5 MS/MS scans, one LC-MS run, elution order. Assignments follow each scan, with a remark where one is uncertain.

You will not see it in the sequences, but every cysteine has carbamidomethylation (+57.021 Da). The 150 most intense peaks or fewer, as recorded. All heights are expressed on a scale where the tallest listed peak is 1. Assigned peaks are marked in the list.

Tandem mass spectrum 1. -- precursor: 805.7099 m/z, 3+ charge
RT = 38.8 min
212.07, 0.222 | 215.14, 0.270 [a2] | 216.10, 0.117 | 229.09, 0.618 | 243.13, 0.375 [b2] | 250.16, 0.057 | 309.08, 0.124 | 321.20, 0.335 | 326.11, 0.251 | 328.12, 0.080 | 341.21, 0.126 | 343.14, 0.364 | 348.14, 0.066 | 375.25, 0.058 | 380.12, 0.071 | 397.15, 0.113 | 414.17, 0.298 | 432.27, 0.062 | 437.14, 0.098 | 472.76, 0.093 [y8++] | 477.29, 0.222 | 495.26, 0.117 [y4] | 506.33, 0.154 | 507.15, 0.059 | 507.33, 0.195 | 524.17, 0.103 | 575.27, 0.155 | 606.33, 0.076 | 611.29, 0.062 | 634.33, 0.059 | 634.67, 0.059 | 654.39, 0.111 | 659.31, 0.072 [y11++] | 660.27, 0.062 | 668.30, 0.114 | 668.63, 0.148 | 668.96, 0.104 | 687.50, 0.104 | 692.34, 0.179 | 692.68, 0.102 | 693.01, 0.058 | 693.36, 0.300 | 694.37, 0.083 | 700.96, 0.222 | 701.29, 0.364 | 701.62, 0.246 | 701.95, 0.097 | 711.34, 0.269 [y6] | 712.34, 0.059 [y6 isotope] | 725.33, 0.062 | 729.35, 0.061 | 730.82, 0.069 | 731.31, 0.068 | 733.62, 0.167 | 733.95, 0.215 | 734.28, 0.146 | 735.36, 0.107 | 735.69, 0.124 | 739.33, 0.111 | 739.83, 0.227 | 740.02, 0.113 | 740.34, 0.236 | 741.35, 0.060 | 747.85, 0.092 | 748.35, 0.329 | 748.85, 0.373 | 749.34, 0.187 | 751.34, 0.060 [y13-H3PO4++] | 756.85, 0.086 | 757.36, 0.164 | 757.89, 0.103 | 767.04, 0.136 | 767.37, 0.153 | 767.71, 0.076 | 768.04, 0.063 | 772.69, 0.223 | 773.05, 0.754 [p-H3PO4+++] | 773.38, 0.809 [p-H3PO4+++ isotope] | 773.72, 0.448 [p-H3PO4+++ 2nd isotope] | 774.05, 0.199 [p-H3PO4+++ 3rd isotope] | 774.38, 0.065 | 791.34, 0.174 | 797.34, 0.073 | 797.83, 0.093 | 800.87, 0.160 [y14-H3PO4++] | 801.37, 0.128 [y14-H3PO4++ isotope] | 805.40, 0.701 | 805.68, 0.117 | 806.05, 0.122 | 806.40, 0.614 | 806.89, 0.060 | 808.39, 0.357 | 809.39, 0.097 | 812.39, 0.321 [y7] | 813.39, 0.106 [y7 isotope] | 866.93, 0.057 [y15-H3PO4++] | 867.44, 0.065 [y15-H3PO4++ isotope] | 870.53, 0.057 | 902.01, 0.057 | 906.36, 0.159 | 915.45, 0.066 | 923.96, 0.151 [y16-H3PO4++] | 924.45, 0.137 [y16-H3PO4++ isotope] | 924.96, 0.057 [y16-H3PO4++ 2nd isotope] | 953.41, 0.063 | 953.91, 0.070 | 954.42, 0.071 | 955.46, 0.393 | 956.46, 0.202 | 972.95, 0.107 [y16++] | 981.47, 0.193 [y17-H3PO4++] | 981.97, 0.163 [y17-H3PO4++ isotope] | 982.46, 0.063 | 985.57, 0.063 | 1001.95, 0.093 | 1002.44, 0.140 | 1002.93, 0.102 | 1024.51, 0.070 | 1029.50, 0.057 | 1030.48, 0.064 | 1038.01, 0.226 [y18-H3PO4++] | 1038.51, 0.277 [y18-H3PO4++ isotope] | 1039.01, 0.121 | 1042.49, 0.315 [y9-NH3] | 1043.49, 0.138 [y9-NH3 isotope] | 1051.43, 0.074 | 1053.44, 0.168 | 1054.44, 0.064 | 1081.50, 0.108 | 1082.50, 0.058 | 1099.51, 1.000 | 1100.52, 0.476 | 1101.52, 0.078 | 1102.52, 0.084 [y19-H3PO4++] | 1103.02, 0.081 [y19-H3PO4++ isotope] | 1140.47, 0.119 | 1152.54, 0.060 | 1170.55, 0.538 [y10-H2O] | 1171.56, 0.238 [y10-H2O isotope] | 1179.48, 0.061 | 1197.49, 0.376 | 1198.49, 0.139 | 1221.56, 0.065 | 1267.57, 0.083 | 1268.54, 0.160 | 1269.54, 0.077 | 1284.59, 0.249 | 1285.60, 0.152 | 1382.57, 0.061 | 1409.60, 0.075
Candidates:
#1 IEIDNK[+4.0251]VS[+79.9663]DEEDK[+4.0251]TSEGQER[+6.0201], confident, 99%
Modifications: a SILAC label on K6, phosphorylation on S8, a SILAC label on K13 and a heavy SILAC label on R20
Elemental formula: C87[13C]6H146[2H]8N27O45P

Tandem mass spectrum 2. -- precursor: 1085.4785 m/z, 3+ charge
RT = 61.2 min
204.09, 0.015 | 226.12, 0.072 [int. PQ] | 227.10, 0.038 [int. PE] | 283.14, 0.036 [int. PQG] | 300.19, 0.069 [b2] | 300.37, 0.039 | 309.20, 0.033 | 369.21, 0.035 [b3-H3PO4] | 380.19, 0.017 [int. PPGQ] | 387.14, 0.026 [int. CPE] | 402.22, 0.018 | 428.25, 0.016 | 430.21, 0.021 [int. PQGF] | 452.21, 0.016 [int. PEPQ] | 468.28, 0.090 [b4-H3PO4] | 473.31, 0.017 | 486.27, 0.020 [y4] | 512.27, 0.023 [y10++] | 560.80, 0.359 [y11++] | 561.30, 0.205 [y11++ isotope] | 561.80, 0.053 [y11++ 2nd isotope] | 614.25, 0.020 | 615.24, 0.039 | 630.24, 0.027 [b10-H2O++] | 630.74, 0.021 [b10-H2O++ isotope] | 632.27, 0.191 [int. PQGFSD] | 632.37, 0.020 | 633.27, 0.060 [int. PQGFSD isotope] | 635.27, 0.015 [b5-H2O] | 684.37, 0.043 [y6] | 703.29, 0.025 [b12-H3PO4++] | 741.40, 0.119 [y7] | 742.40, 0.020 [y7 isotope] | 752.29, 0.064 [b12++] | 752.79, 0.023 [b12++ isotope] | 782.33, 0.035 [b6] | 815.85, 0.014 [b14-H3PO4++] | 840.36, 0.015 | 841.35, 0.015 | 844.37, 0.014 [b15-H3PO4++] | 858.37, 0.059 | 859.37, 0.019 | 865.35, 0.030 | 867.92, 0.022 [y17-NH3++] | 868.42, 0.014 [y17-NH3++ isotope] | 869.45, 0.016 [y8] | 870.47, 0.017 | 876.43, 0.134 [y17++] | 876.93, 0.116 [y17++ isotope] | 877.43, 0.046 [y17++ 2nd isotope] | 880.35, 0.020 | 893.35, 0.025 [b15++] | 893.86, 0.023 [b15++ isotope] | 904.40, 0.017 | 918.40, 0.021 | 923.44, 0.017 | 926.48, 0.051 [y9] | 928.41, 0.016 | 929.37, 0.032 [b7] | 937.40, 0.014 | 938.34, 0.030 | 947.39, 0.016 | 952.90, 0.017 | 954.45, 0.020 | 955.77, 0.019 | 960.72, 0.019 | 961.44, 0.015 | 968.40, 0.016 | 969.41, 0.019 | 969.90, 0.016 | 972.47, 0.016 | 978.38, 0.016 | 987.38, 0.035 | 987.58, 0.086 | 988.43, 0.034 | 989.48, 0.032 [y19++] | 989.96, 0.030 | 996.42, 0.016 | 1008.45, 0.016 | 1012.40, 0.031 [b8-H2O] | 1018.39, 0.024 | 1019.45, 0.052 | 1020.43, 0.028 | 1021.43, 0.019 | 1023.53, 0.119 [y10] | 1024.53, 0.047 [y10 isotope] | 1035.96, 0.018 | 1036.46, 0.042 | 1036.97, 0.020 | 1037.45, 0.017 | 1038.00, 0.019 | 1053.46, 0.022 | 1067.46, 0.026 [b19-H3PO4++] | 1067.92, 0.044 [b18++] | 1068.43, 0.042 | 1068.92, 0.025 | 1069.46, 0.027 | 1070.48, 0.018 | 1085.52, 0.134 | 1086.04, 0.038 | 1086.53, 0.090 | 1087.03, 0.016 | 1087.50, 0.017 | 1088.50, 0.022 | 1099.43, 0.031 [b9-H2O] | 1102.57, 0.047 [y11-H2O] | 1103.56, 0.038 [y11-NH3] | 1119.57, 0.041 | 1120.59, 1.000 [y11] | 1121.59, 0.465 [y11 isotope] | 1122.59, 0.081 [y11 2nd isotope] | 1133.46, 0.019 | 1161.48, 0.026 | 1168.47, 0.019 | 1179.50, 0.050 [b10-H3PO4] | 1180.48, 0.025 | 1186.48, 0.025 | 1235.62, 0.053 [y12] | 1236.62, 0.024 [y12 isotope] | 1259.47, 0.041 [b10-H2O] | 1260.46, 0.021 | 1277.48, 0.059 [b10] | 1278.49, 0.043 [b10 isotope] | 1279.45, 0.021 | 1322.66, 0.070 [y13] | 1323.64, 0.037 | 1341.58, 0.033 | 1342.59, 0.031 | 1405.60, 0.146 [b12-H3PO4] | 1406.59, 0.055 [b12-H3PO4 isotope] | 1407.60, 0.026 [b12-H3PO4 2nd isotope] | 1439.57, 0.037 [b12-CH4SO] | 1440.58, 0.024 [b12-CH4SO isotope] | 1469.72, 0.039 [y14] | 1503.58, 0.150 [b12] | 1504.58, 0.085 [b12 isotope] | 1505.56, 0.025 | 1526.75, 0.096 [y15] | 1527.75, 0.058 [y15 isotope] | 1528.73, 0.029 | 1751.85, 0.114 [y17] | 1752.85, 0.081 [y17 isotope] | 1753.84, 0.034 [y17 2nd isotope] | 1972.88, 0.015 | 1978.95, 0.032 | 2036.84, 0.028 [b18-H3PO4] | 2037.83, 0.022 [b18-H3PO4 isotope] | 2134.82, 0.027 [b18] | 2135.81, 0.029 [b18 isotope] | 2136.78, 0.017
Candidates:
#1 R[+6.0201]HS[+79.9663]VSEM[+15.9949]TSCPEPQGFSDPPGQGPTGTFR[+6.0201], fairly confident, 85%
#2 R[+6.0201]HSVS[+79.9663]EM[+15.9949]TSCPEPQGFSDPPGQGPTGTFR[+6.0201], doubtful, 10%
The site of the modification is ambiguous.
Modifications: a heavy SILAC label on R1, phosphorylation on S3, oxidation on M7 and a heavy SILAC label on R29
Elemental formula: C120[13C]12H201N40O50PS2

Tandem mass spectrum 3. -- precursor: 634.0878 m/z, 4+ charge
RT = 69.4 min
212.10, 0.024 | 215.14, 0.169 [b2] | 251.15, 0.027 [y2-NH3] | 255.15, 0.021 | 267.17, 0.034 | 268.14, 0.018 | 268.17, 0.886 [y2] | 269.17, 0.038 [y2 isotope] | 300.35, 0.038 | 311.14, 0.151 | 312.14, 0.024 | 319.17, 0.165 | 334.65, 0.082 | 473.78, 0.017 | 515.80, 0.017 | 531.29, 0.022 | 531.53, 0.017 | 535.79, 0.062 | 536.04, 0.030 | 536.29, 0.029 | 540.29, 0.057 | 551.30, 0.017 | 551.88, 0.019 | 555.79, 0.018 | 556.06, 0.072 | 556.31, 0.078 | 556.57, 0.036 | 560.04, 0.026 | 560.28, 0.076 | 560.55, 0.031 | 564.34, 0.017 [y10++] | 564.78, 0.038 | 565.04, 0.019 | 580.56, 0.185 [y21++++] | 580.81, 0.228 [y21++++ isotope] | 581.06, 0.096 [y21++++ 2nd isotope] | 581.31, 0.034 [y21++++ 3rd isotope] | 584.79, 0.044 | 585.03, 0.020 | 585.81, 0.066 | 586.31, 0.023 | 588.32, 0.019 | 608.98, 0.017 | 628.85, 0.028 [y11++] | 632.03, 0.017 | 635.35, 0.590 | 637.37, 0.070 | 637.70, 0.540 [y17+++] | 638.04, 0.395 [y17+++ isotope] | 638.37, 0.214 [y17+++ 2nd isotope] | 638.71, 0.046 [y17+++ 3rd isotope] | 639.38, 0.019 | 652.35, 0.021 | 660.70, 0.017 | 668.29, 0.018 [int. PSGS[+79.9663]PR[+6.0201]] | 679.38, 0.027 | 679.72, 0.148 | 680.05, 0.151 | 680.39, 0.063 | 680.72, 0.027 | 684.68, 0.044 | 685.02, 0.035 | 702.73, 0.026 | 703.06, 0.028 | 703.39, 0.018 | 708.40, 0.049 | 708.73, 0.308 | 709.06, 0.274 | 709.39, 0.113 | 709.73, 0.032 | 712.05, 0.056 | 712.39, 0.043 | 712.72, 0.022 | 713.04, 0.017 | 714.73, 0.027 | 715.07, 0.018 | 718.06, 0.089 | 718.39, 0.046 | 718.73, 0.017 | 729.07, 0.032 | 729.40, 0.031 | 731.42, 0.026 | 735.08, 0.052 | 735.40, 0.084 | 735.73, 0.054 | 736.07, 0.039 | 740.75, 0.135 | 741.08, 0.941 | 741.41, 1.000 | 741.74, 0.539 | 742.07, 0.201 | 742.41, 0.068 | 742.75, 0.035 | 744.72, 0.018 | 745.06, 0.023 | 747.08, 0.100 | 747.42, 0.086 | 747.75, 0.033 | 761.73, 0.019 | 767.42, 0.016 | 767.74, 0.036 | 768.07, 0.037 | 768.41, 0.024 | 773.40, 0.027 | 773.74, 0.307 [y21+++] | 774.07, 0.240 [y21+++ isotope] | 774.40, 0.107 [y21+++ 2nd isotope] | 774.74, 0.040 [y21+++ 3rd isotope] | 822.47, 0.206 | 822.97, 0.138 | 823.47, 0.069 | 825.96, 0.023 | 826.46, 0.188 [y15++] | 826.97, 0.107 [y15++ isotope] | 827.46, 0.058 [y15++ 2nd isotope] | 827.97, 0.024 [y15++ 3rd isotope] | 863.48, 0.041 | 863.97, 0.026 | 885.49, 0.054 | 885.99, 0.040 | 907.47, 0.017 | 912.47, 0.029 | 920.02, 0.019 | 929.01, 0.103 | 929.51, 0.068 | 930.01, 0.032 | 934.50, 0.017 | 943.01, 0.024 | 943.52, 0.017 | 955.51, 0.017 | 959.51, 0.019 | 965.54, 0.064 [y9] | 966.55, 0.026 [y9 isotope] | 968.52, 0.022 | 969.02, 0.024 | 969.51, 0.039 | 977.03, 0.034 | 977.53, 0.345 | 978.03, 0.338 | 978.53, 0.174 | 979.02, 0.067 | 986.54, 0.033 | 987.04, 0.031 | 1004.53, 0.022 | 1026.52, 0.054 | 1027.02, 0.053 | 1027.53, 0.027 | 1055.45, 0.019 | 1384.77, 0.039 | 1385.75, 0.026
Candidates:
#1 TLPSGS[+79.9663]PR[+6.0201]PGQLER[+6.0201]PTSLALDSR[+6.0201], tentative, 45%
#2 TLPS[+79.9663]GSPR[+6.0201]PGQLER[+6.0201]PTSLALDSR[+6.0201], doubtful, 20%
The site of the modification is ambiguous.

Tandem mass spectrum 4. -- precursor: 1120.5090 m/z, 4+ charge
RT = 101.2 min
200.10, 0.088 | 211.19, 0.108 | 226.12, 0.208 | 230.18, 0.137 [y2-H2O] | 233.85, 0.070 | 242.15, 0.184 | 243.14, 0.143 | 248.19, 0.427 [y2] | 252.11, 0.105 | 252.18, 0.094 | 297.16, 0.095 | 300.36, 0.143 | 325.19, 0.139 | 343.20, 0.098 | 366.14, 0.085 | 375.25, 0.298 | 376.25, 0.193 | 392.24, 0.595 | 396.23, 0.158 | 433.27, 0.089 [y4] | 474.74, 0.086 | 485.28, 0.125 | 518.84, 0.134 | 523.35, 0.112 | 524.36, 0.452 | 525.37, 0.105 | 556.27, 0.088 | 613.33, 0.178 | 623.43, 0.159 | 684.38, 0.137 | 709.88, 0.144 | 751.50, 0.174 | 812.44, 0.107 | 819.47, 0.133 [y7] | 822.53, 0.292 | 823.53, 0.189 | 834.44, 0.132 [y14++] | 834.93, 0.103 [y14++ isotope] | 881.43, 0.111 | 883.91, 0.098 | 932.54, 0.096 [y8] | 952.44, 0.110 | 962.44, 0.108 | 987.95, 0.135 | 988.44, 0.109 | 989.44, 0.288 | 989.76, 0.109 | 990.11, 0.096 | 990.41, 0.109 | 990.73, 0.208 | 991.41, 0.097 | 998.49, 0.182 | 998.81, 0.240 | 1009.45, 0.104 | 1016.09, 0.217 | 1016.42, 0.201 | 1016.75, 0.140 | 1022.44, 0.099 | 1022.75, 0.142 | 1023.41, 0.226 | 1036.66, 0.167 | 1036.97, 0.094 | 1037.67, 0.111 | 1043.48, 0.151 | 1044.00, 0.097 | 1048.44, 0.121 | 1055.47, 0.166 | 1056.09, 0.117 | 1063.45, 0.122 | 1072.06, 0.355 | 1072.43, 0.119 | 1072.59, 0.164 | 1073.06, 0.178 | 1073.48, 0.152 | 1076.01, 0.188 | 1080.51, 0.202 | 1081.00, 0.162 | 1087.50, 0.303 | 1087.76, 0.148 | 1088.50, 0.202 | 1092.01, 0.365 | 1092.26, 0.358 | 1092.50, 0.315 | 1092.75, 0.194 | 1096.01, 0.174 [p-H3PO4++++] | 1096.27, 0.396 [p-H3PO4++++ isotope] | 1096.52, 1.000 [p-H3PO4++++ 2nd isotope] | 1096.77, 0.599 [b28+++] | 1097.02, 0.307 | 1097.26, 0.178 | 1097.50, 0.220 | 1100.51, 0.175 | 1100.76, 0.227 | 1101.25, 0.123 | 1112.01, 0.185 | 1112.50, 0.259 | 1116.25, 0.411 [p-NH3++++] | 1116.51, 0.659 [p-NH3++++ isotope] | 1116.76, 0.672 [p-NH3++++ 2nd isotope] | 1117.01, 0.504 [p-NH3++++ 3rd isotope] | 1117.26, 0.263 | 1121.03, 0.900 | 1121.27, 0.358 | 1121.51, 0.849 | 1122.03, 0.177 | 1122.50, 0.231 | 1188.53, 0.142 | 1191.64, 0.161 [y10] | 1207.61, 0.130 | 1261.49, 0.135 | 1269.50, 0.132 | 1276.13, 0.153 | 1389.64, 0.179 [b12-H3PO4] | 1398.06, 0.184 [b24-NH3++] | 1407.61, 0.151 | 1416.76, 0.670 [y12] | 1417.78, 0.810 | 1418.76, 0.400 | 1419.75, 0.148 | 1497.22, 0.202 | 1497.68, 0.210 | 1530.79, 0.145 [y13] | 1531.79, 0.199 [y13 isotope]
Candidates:
#1 ENS[+79.9663]R[+6.0201]PM[+15.9949]GDQIQEPESEHGSEPDFLHNPQMQISWLGQPK[+4.0251], tentative, 55%

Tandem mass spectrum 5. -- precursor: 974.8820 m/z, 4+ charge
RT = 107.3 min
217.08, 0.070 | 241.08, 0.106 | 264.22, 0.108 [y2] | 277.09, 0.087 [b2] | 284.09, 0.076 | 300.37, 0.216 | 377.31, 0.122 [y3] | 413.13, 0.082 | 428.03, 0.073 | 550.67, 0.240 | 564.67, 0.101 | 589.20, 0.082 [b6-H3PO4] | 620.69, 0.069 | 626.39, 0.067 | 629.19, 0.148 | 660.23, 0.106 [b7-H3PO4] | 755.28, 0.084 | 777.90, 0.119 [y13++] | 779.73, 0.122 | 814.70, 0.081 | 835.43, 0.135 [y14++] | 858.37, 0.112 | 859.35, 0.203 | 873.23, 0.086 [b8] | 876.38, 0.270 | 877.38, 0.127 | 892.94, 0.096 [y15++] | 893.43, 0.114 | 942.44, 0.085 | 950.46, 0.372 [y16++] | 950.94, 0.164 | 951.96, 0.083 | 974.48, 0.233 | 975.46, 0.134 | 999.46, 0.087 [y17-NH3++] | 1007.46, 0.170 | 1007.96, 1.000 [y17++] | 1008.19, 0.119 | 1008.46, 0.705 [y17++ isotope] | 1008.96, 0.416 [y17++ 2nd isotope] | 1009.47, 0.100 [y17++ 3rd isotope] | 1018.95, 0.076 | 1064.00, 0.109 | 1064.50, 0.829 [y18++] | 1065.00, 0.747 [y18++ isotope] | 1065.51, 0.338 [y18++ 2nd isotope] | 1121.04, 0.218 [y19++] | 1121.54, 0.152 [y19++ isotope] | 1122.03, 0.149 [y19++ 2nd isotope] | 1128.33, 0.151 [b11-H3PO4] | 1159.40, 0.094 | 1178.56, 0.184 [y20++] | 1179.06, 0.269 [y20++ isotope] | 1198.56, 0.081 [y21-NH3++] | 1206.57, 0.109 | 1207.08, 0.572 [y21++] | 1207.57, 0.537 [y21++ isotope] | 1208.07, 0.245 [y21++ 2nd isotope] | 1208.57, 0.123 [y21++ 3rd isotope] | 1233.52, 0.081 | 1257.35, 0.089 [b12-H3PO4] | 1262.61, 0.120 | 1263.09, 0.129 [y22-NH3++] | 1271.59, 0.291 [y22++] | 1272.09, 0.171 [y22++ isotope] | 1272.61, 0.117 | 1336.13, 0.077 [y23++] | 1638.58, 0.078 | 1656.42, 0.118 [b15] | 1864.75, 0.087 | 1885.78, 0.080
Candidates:
#1 M[+15.9949]ES[+79.9663]EGGADDS[+79.9663]AEEGDLLDDDDNEDR[+6.0201]GDDQLELIK[+4.0251], confident, 99%
Modifications: oxidation on M1, phosphorylation on S3, phosphorylation on S10, a heavy SILAC label on R25 and a SILAC label on K34
Elemental formula: C140[13C]6H226[2H]4N40O78P2S

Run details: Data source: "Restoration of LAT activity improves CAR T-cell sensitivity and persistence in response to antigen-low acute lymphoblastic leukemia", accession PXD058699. This sample is of Homo sapiens origin. Experimental condition: strain: Jurkat (CD22BBz CAR clone) co-incubated with NALM6; material: cells; time: 15 min co-incubation; extract: phosphopeptides (TiO2 and Fe-NTA enrichment); fraction: high pH fraction 6. Digest: trypsin. Instrument: Q Exactive HF-X (fragmentation by HCD).